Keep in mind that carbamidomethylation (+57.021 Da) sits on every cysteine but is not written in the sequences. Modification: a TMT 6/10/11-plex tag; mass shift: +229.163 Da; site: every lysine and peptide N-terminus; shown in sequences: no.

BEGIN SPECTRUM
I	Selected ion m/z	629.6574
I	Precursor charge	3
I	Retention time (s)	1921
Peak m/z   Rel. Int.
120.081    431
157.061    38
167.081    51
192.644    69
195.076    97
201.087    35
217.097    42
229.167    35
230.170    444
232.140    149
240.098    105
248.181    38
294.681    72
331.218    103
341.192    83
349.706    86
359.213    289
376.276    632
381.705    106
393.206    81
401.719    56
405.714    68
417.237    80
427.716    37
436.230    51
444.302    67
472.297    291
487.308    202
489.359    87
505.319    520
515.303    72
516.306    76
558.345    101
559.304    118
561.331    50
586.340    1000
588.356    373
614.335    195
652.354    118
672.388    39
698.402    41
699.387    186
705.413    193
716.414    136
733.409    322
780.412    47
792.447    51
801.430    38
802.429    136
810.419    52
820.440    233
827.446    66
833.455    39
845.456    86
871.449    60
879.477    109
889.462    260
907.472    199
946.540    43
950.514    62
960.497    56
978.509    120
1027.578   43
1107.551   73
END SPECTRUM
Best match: ELNFSSAEQM(ox)EK, 99%
PTMs: oxidation on M10 | Elemental formula: C75[13C]8H133N17[15N]2O28S | Monoisotopic mass: 1885.9497 Da | Mass error: +0.3 ppm | Intensity explained: 74% | Bond coverage: 11 of 11 | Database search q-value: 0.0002 | Neutral mass: 1885.950 Da | Order not shown by the fragments: none
Ions assigned: y1 376.276 | y2 505.319 | y3 652.354 | y4 780.412 | b1 359.213 | b2 472.297 | b3 586.340 | b4 733.409 | b5 820.440 | b6 907.472 | b7 978.509 | b8 1107.551 | y2-H2O 487.308 | y3-CH4SO 588.356 | y4-CH4SO 716.414 | y4-H2O^2 381.705 | y5-CH4SO 845.456 | b5-H2O 802.429 | b6-H2O 889.462 | b7-H2O 960.497 | a1 331.218 | a2 444.302 | a3 558.345 | a4 705.413 | a5 792.447 | a6 879.477 | a7 950.514 | internal AE 201.087 | imm. F 120.081 | tag ion 230.170

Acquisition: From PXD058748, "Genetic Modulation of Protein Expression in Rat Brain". The sample material stems from Rattus norvegicus. Experimental condition: material: whole brain. Digestion enzyme: trypsin. Mass spectrometer: Orbitrap Fusion. Fragmentation method: HCD.